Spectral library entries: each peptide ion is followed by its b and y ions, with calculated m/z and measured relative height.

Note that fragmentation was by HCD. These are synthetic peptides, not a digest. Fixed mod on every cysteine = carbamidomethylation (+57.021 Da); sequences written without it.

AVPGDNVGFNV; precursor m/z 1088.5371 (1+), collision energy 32
#1 {232.129, 7} = y2
#2 {379.198, 2} = y3
#3 {436.219, 2} = y4
#4 {535.287, 5} = y5
#5 {554.257, 16} = b6
#6 {649.330, 2} = y6
#7 {653.325, 8} = b7
#8 {710.347, 2} = b8
#9 {857.415, 4} = b9
#10 {918.432, 100} = y9

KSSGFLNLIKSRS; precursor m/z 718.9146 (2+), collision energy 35
#1 {216.134, 19} = b2
#2 {262.151, 12} = y2
#3 {303.166, 7} = b3
#4 {349.183, 35} = y3
#5 {360.188, 6} = b4
#6 {409.248, 3} = y7++
#7 {465.790, 6} = y8++
#8 {477.278, 54} = y4
#9 {507.256, 12} = b5
#10 {539.324, 3} = y9++
#11 {567.835, 10} = y10++
#12 {590.362, 57} = y5
#13 {611.351, 31} = y11++
#14 {620.340, 11} = b6
#15 {654.867, 24} = y12++
#16 {666.393, 8} = b12++
#17 {703.446, 44} = y6
#18 {734.383, 6} = b7
#19 {817.489, 100} = y7
#20 {847.467, 10} = b8
#21 {930.573, 71} = y8
#22 {960.551, 7} = b9
#23 {1077.641, 25} = y9
#24 {1134.663, 51} = y10
#25 {1221.695, 76} = y11
#26 {1308.727, 87} = y12

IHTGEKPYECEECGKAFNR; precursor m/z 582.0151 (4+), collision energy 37
#1 {175.119, 21} = y1
#2 {251.150, 92} = b2
#3 {289.162, 13} = y2
#4 {318.185, 3} = y5++
#5 {346.696, 3} = y6++
#6 {352.198, 8} = b3
#7 {426.711, 19} = y7++
#8 {436.230, 41} = y3
#9 {491.232, 8} = y8++
#10 {507.267, 100} = y4
#11 {538.262, 7} = b5
#12 {545.226, 3} = b13+++
#13 {553.901, 10} = y13+++
#14 {555.753, 6} = y9++
#15 {596.599, 5} = y14+++
#16 {608.277, 2} = b10++
#17 {635.362, 18} = y5
#18 {635.769, 27} = y10++
#19 {658.621, 3} = y16+++
#20 {666.357, 3} = b6
#21 {692.384, 44} = y6
#22 {700.290, 22} = y11++
#23 {781.822, 26} = y12++
#24 {830.348, 57} = y13++
#25 {852.414, 41} = y7
#26 {894.396, 5} = y14++
#27 {981.457, 26} = y8
#28 {987.428, 2} = y16++
#29 {1055.516, 2} = b9
#30 {1110.500, 17} = y9
#31 {1270.530, 16} = y10
#32 {1399.573, 10} = y11
#33 {1562.636, 4} = y12
#34 {1659.689, 3} = y13

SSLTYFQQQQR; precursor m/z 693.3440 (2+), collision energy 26
#1 {175.071, 7} = b2
#2 {175.119, 12} = y1
#3 {288.155, 11} = b3
#4 {303.178, 15} = y2
#5 {344.180, 3} = y5++
#6 {389.203, 34} = b4
#7 {417.714, 6} = y6++
#8 {431.236, 21} = y3
#9 {499.246, 10} = y7++
#10 {549.770, 17} = y8++
#11 {552.266, 7} = b5
#12 {559.295, 35} = y4
#13 {606.312, 16} = y9++
#14 {649.828, 1} = y10++
#15 {687.353, 55} = y5
#16 {699.335, 5} = b6
#17 {827.393, 3} = b7
#18 {834.422, 100} = y6
#19 {955.452, 3} = b8
#20 {997.485, 65} = y7
#21 {1083.510, 2} = b9
#22 {1098.533, 41} = y8
#23 {1211.617, 4} = y9

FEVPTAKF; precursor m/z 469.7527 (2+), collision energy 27
#1 {166.086, 13} = y1
#2 {277.118, 100} = b2
#3 {282.163, 7} = y5++
#4 {294.181, 7} = y2
#5 {331.697, 5} = y6++
#6 {365.218, 5} = y3
#7 {376.187, 13} = b3
#8 {396.219, 1} = y7++
#9 {466.266, 3} = y4
#10 {563.319, 78} = y5
#11 {662.387, 41} = y6
#12 {773.419, 4} = b7
#13 {791.430, 8} = y7